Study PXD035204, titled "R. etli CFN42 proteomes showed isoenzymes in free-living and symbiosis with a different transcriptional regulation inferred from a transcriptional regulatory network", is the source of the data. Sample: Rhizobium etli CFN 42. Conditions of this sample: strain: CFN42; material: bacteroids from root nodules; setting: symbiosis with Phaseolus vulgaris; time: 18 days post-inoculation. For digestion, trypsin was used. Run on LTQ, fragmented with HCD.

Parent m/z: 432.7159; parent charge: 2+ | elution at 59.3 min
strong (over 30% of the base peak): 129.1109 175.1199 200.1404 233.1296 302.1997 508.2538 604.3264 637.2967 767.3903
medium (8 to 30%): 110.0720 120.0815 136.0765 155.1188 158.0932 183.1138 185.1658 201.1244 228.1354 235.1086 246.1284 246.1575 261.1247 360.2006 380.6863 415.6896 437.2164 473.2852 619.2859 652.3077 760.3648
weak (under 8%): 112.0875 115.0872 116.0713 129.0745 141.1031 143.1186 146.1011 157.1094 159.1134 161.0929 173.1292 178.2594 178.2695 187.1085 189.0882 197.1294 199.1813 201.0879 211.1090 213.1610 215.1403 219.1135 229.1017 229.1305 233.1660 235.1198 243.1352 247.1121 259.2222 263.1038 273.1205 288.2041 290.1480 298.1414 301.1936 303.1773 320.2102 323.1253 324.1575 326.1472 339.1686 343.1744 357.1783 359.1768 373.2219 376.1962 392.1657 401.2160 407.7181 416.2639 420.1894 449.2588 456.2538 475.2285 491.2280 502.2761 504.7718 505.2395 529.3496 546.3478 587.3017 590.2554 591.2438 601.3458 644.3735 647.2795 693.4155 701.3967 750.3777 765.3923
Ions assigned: [(175.1199, "y1 +R"), (290.1480, "y2 +D"), (437.2164, "y3 +F"), (508.2538, "y4 +A"), (637.2967, "y5 +E"), (750.3777, "y6 +L"), (228.1354, "b2 +NL"), (357.1783, "b3 +E"), (157.1094, "y1-H2O"), (158.0932, "y1-NH3"), (273.1205, "y2-NH3"), (420.1894, "y3-NH3"), (491.2280, "y4-NH3"), (619.2859, "y5-H2O"), (211.1090, "b2-NH3"), (339.1686, "b3-H2O"), (200.1404, "a2"), (112.0875, "imm(R-NH3)"), (120.0815, "imm(F)")]
Ranked matches: {"NLEAFDR": "confident"}
Mods: none
Monoisotopic mass: 863.4137 Da
Error: +4.1 ppm
Explained intensity: 36%
Bond coverage: 6 of 6
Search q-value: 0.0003
Species: Rhizobium etli
Neutral mass: 863.417 Da